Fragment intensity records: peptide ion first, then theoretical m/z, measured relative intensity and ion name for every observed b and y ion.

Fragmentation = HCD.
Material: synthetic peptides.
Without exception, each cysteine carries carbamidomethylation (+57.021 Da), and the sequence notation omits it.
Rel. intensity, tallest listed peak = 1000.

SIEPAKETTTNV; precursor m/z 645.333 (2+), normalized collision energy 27
[118.086,50] y(1)
[201.123,800] b(2)
[232.129,280] y(2)
[330.166,490] b(3)
[333.177,90] y(3)
[434.225,40] y(4)
[480.753,400] y(9)^2
[545.275,90] y(10)^2
[792.410,30] y(7)
[856.441,40] b(8)
[863.447,50] y(8)
[957.489,60] b(9)
[960.500,1000] y(9)
[1058.536,100] b(10)
[1089.542,250] y(10)
[1172.579,50] b(11)

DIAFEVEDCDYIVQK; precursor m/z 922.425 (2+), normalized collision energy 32
[147.113,140] y(1)
[229.118,1000] b(2)
[275.171,230] y(2)
[300.155,940] b(3)
[374.240,500] y(3)
[447.224,200] b(4)
[487.324,210] y(4)
[576.266,150] b(5)
[650.387,160] y(5)
[675.335,40] b(6)
[765.414,70] y(6)
[925.445,110] y(7)
[1040.472,210] y(8)
[1169.514,340] y(9)
[1268.583,260] y(10)
[1397.625,140] y(11)
[1544.694,30] y(12)

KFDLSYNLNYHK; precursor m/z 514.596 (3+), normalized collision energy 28
[147.113,180] y(1)
[276.171,70] b(2)
[281.143,60] y(4)^2
[284.172,270] y(2)
[296.160,30] b(5)^2
[337.685,240] y(5)^2
[377.692,50] b(6)^2
[391.198,160] b(3)
[394.706,180] y(6)^2
[434.714,50] b(7)^2
[447.235,310] y(3)
[476.238,140] y(7)^2
[491.256,20] b(8)^2
[504.282,270] b(4)
[519.754,190] y(8)^2
[561.278,1000] y(4)
[576.296,220] y(9)^2
[591.314,730] b(5)
[633.809,270] y(10)^2
[674.362,800] y(5)
[698.338,120] b(11)^2
[707.344,650] y(11)^2
[754.377,550] b(6)
[788.405,680] y(6)
[868.420,420] b(7)
[951.468,180] y(7)
[981.504,60] b(8)
[1038.500,180] y(8)
[1151.584,30] y(9)

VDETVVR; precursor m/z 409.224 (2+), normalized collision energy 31
[175.119,240] y(1)
[215.103,250] b(2)
[274.187,100] y(2)
[344.145,20] b(3)
[373.256,150] y(3)
[445.193,30] b(4)
[474.303,370] y(4)
[603.346,720] y(5)
[718.373,1000] y(6)

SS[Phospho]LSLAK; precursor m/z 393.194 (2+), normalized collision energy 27
[147.113,340] y(1)
[218.150,340] y(2)
[255.038,80] b(2)
[266.179,10] y(5)^2
[331.234,200] y(3)
[418.266,1000] y(4)
[531.350,260] y(5)
[698.348,50] y(6)

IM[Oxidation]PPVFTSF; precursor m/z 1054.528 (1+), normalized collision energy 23
[261.127,10] b(2)
[554.301,50] b(5)
[701.369,70] b(6)
[794.408,1000] y(7)
[802.417,60] b(7)
[889.449,40] b(8)

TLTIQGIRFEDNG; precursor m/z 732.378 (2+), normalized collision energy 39
[190.082,50] y(2)
[215.139,1000] b(2)
[316.187,390] b(3)
[737.321,180] y(6)
[850.405,80] y(7)
[907.427,600] y(8)
[1035.485,570] y(9)
[1148.569,260] y(10)
[1249.617,360] y(11)

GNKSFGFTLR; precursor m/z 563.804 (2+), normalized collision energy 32
[172.072,50] b(2)
[175.119,90] y(1)
[288.203,20] y(2)
[300.167,40] b(3)
[387.199,100] b(4)
[389.251,50] y(3)
[478.272,250] y(8)^2
[534.267,30] b(5)
[535.293,30] y(9)^2
[536.319,60] y(4)
[593.341,340] y(5)
[740.409,550] y(6)
[827.441,1000] y(7)
[955.536,90] y(8)

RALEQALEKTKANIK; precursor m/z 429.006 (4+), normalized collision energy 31
[147.113,230] y(1)
[228.146,510] b(2)
[235.640,40] b(4)^2
[260.197,90] y(2)
[299.669,60] b(5)^2
[335.188,10] b(6)^2
[337.713,30] y(6)^2
[341.230,1000] b(3)
[348.885,70] y(9)^3
[372.564,40] y(10)^3
[374.240,60] y(3)
[401.761,200] y(7)^2
[415.250,10] y(11)^3
[445.277,140] y(4)
[447.261,40] b(12)^3
[466.282,290] y(8)^2
[470.272,820] b(4)
[522.824,490] y(9)^2
[558.343,570] y(10)^2
[573.372,90] y(5)
[598.331,260] b(5)
[622.372,60] y(11)^2
[669.368,300] b(6)
[670.388,90] b(12)^2
[674.420,210] y(6)
[802.515,120] y(7)
[931.557,60] y(8)

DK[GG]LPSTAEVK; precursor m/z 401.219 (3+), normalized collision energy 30
[147.113,600] y(1)
[223.634,50] y(4)^2
[246.181,830] y(2)
[358.172,890] b(2)
[366.200,680] y(7)^2
[375.224,270] y(3)
[446.261,610] y(4)
[471.256,840] b(3)
[547.309,610] y(5)
[568.309,70] b(4)
[634.341,1000] y(6)
[655.341,100] b(5)
[731.393,920] y(7)

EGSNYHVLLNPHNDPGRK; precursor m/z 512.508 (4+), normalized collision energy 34
[147.113,90] y(1)
[187.071,30] b(2)
[229.148,730] y(4)^2
[307.495,30] y(8)^3
[360.235,130] y(3)
[412.212,330] y(7)^2
[457.288,1000] y(4)
[460.738,510] y(8)^2
[499.608,220] y(13)^3
[507.256,30] b(9)^2
[517.760,100] y(9)^2
[553.962,100] y(14)^3
[572.315,80] y(5)
[574.302,180] y(10)^2
[591.976,70] y(15)^3
[620.987,90] y(16)^3
[630.844,220] y(11)^2
[639.994,60] y(17)^3
[680.378,230] y(12)^2
[686.358,270] y(6)
[748.908,50] y(13)^2
[823.417,90] y(7)
[830.439,10] y(14)^2
[920.470,130] y(8)
[1034.513,30] y(9)
[1147.597,20] y(10)

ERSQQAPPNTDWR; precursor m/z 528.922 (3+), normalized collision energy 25
[315.154,180] b(5)^2
[350.672,190] b(6)^2
[361.198,180] y(2)
[394.688,40] y(6)^2
[399.199,70] b(7)^2
[443.214,1000] y(7)^2
[478.733,20] y(8)^2
[501.242,50] b(4)
[555.270,10] b(10)^2
[577.273,20] y(4)
[629.300,200] b(5)
[691.316,40] y(5)
[700.337,690] b(6)
[788.369,350] y(6)
[885.421,520] y(7)
[956.458,20] y(8)

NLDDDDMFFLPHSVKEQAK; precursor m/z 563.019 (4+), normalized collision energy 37
[147.113,280] y(1)
[218.150,80] y(2)
[228.134,160] b(2)
[341.858,20] y(9)^3
[346.208,40] y(3)
[458.188,50] b(4)
[463.756,500] y(8)^2
[475.251,110] y(4)
[512.283,1000] y(9)^2
[568.825,130] y(10)^2
[573.215,40] b(5)
[603.346,110] y(5)
[642.359,140] y(11)^2
[688.242,100] b(6)
[702.414,100] y(6)
[715.893,120] y(12)^2
[781.413,60] y(13)^2
[789.446,440] y(7)
[819.283,30] b(7)
[896.440,30] y(15)^2
[926.505,110] y(8)
[1023.558,350] y(9)

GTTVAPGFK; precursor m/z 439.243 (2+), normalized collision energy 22
[147.113,40] y(1)
[159.076,300] b(2)
[260.124,60] b(3)
[309.684,40] y(6)^2
[351.203,620] y(3)
[359.193,50] b(4)
[360.208,500] y(7)^2
[410.732,30] y(8)^2
[430.230,720] b(5)
[448.255,420] y(4)
[519.293,1000] y(5)
[618.361,560] y(6)
[719.409,820] y(7)